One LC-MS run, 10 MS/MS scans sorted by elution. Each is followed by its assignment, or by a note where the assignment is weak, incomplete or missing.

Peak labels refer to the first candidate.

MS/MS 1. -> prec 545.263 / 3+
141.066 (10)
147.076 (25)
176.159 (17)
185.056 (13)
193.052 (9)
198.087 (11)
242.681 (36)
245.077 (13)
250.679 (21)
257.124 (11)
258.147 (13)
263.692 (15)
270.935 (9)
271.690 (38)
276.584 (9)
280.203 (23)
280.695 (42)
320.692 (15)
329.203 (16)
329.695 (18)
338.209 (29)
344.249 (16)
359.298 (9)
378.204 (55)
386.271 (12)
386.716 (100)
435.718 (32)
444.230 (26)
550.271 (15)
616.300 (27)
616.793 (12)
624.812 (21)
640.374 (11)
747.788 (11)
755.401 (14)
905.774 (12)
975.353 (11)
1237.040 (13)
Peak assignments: 147.076 = y2; 386.271 = b1; 271.690 = b2++; 329.203 = b3++; 386.716 = b4++; 444.230 = b5++; 616.300 = b8++; 257.124 = y3-H2O; 640.374 = b3-NH3; 320.692 = b3-NH3++; 755.401 = b4-NH3; 378.204 = b4-NH3++; 435.718 = b5-NH3++; 550.271 = b7-H2O++; 245.077 = DE internal
Likeliest peptide: (tmt)-RRDN(deam)DETNQQGA
Estimated confidence: confident
Lower-ranked matches: -
Elemental formula: C60[13C]4H105N22[15N]O27 | Precursor neutral mass: 1632.767 Da

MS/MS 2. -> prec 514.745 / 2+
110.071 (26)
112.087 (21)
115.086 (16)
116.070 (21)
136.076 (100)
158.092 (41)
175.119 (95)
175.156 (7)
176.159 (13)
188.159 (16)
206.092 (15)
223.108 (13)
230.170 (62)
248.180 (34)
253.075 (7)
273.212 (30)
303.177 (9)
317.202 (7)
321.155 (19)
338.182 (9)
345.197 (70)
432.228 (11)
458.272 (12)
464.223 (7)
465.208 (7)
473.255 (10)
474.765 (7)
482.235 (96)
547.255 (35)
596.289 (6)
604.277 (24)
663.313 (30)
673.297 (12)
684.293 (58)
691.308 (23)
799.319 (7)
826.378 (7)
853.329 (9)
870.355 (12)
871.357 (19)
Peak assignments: 175.119 = y1; 338.182 = y2; 482.235 = y4; 684.293 = y6; 345.197 = b1; 432.228 = b2; 547.255 = b3; 604.277 = b4; 691.308 = b5; 158.092 = y1-NH3; 321.155 = y2-NH3; 464.223 = y4-H2O; 465.208 = y4-NH3; 673.297 = b5-H2O; 317.202 = a1; 663.313 = a5; 112.087 = imm. R-NH3; 136.076 = imm. Y; 230.170 = cleaved tag
Likeliest peptide: (tmt)-N(deam)SDGSYR
Estimated confidence: confident
Lower-ranked matches: -
Elemental formula: C39[13C]4H66N11[15N]O17 | Precursor neutral mass: 1027.475 Da

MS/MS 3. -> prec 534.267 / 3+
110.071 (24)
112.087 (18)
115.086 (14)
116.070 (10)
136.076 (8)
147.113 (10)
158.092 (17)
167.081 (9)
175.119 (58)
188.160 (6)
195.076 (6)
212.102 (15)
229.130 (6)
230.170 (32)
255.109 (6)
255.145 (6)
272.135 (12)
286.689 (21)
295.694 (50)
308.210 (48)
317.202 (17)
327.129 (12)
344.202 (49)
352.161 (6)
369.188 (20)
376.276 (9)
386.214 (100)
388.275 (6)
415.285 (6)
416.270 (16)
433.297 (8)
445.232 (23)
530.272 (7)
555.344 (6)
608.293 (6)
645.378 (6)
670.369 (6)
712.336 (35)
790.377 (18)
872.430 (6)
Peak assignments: 175.119 = y1; 386.214 = y3; 712.336 = y6; 317.202 = b1; 416.270 = b2; 286.689 = b3++; 344.202 = b4++; 445.232 = b6++; 608.293 = b9++; 158.092 = y1-NH3; 272.135 = y2-NH3; 369.188 = y3-NH3; 555.344 = b3-NH3; 670.369 = b4-NH3; 872.430 = b6-NH3; 388.275 = a2; 212.102 = PN internal; 327.129 = DPN internal; 112.087 = imm. R-NH3; 230.170 = cleaved tag
Likeliest peptide: (tmt)-SVRN(deam)SDPNDPNR
Estimated confidence: confident
Lower-ranked matches: -
Elemental formula: C61[13C]4H106N21[15N]O25 | Precursor neutral mass: 1599.779 Da

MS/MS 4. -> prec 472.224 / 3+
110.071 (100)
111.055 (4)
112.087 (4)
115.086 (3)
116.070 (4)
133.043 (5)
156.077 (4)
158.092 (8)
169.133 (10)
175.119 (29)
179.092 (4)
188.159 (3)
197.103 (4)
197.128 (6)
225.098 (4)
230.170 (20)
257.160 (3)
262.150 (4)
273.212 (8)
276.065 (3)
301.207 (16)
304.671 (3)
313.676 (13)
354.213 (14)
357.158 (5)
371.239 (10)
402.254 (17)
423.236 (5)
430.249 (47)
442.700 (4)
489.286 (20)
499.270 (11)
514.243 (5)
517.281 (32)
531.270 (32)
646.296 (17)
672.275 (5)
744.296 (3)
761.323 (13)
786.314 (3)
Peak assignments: 175.119 = y1; 371.239 = y3; 531.270 = y4; 646.296 = y5; 761.323 = y6; 301.207 = b1; 430.249 = b2; 517.281 = b3; 442.700 = b6++; 158.092 = y1-NH3; 257.160 = y2-NH3; 354.213 = y3-NH3; 514.243 = y4-NH3; 744.296 = y6-NH3; 499.270 = b3-H2O; 273.212 = a1; 402.254 = a2; 489.286 = a3; 169.133 = PV-CO internal; 197.103 = SH-CO internal; 197.128 = PV internal; 225.098 = SH internal; 276.065 = DC(cam) internal; 357.158 = C(cam)PV internal; 110.071 = imm. H; 112.087 = imm. R-NH3; 133.043 = imm. C(cam); 230.170 = cleaved tag
Likeliest peptide: (tmt)-AESHN(deam)DC(cam)PVR
Estimated confidence: confident
Lower-ranked matches: -
Elemental formula: C54[13C]4H92N17[15N]O21S | Precursor neutral mass: 1413.650 Da

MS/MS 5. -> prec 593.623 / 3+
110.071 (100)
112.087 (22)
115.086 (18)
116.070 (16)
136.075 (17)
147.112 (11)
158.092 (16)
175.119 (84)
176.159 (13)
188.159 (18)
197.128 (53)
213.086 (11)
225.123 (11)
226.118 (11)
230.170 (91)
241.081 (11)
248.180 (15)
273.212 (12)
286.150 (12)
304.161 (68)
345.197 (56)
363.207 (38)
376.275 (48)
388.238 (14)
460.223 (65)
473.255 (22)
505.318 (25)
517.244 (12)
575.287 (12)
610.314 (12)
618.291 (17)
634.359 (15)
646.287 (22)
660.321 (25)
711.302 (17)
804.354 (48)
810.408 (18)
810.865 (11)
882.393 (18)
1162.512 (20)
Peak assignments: 376.275 = y1; 505.318 = y2; 634.359 = y3; 660.321 = y9++; 345.197 = b1; 460.223 = b2; 517.244 = b3; 646.287 = b4; 618.291 = a4; 112.087 = imm. R-NH3; 230.170 = cleaved tag
Likeliest peptide: (tmt)-DN(deam)GERDNNEEK(tmt)
Estimated confidence: confident
Lower-ranked matches: -
Elemental formula: C65[13C]8H117N19[15N]2O30 | Precursor neutral mass: 1777.847 Da

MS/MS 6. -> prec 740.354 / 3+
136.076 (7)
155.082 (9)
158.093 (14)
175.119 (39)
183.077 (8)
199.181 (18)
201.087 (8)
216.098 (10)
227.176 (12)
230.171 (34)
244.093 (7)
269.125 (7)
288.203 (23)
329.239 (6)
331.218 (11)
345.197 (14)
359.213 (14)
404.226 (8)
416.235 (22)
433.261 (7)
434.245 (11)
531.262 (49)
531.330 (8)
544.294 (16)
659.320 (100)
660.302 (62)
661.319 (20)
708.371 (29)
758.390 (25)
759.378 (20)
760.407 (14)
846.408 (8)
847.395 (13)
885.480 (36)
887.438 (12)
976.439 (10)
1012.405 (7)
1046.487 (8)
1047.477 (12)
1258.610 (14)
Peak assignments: 175.119 = y1; 404.226 = y3; 847.395 = y7; 976.439 = y8; 1047.477 = y9; 345.197 = b1; 416.235 = b2; 544.294 = b3; 659.320 = b4; 758.390 = b5; 158.093 = y1-NH3; 230.171 = cleaved tag
Likeliest peptide: (tmt)-DAQDVQASQAEADQQ(deam)QTR
Estimated confidence: tentative
Lower-ranked matches: (tmt)-DAQDVQASQAEADQ(deam)QQTR, tentative
The doubt is over which residue is modified.
Precursor neutral mass: 2218.040 Da

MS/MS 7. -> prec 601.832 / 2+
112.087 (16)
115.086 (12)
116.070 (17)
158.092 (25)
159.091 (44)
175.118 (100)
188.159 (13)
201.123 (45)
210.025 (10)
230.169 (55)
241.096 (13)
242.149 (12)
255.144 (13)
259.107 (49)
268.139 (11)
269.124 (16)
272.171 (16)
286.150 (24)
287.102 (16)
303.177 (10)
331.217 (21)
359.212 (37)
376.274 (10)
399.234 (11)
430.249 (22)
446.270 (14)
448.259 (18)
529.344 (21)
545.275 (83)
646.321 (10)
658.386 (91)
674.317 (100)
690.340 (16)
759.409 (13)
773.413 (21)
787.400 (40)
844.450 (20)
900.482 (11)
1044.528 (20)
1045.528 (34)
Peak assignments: 175.118 = y1; 303.177 = y2; 529.344 = y4; 658.386 = y5; 773.413 = y6; 844.450 = y7; 359.212 = b1; 430.249 = b2; 545.275 = b3; 674.317 = b4; 787.400 = b5; 900.482 = b6; 158.092 = y1-NH3; 286.150 = y2-NH3; 399.234 = y3-NH3; 331.217 = a1; 646.321 = a4; 759.409 = a5; 242.149 = LQ internal; 112.087 = imm. R-NH3; 230.169 = cleaved tag
Likeliest peptide: (tmt)-EAN(deam)EILQR
Estimated confidence: confident
Lower-ranked matches: -
Elemental formula: C48[13C]4H88N13[15N]O18 | Precursor neutral mass: 1201.649 Da

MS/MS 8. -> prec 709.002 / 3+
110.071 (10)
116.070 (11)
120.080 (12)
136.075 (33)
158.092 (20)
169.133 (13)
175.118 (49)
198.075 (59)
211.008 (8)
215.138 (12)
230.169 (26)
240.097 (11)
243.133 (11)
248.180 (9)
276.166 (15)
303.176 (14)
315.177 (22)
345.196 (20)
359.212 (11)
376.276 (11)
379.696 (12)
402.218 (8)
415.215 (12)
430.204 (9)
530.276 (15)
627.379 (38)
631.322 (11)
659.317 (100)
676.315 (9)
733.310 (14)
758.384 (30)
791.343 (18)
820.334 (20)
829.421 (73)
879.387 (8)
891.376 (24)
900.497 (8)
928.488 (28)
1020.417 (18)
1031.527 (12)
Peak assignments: 175.118 = y1; 345.196 = b1; 402.218 = b2; 530.276 = b3; 659.317 = b4; 758.384 = b5; 829.421 = b6; 928.488 = b7; 158.092 = y1-NH3; 315.177 = y3-CH4SO; 430.204 = y4-CH4SO; 733.310 = y7-CH4SO; 820.334 = y8-CH4SO; 891.376 = y9-CH4SO; 1020.417 = y10-CH4SO; 631.322 = a4; 900.497 = a7; 215.138 = LE-CO internal; 243.133 = LE internal; 230.169 = cleaved tag
Likeliest peptide: (tmt)-N(deam)GQEVAVLEASSSEDM(ox)GR
Estimated confidence: fairly confident
Lower-ranked matches: -
Elemental formula: C82[13C]4H142N23[15N]O36S | Precursor neutral mass: 2123.984 Da

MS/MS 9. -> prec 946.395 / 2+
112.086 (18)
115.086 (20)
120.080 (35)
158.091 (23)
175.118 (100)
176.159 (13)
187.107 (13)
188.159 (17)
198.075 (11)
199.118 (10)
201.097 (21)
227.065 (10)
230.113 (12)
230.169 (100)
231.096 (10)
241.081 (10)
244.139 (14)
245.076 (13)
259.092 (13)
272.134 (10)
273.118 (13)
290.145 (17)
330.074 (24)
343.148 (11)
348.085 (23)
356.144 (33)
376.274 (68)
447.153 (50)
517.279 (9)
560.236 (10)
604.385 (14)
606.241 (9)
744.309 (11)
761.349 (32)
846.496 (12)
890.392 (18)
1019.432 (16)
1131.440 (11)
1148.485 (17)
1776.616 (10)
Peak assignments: 175.118 = y1; 290.145 = y2; 744.309 = y5; 1131.440 = y8; 517.279 = b3; 761.349 = b5; 890.392 = b6; 1019.432 = b7; 1148.485 = b8; 158.091 = y1-NH3; 272.134 = y2-H2O; 273.118 = y2-NH3; 112.086 = imm. R-NH3; 120.080 = imm. F; 230.169 = cleaved tag
Likeliest peptide: (tmt)-TGEEDEEEFFC(cam)N(deam)R
Estimated confidence: confident
Lower-ranked matches: -
Elemental formula: C76[13C]4H115N18[15N]O32S | Precursor neutral mass: 1890.775 Da

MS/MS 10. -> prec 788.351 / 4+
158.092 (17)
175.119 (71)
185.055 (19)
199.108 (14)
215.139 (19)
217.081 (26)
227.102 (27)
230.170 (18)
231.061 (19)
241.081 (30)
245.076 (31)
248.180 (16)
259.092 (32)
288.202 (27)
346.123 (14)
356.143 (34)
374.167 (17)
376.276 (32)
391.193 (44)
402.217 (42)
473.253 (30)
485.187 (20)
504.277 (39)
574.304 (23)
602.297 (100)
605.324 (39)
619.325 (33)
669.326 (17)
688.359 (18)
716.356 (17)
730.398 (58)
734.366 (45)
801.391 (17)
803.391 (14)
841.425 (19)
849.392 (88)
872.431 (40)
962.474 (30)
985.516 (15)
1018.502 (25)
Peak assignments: 175.119 = y1; 391.193 = y3; 504.277 = y4; 605.324 = y5; 734.366 = y6; 849.392 = y7; 962.474 = y8; 730.398 = b5; 158.092 = y1-NH3; 374.167 = y3-NH3; 716.356 = y6-H2O; 346.123 = DET internal; 356.143 = PEE internal; 485.187 = PEEE internal; 230.170 = cleaved tag
Likeliest peptide: GDAEK(tmt)PEEELEEDDDEELDETLSER
Estimated confidence: fairly confident
Lower-ranked matches: -
Elemental formula: C125[13C]4H201N30[15N]O60 | Precursor neutral mass: 3149.375 Da

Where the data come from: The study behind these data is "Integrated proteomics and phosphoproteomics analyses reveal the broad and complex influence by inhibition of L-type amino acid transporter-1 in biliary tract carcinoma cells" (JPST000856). Sample origin: Homo sapiens. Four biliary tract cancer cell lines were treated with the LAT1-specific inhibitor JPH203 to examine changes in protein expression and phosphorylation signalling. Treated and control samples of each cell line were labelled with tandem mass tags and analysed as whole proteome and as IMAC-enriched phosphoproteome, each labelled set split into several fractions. Protein cleavage by trypsin. The spectra were recorded on Q Exactive.